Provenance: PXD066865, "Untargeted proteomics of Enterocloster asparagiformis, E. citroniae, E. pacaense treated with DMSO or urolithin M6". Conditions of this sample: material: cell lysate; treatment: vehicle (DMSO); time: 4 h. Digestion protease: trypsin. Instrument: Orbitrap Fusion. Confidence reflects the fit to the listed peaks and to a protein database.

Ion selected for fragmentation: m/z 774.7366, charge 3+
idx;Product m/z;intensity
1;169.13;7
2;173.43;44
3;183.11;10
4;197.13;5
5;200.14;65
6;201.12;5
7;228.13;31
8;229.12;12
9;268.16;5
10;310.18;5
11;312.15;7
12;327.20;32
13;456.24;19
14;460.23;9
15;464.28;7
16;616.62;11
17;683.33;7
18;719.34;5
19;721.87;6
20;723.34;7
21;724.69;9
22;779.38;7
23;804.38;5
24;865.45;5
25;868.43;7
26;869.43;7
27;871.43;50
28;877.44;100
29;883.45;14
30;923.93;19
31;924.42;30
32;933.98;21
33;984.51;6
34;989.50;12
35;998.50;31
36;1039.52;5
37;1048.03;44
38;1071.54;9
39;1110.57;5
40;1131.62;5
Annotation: nothing assigned
Proposed peptide: unknown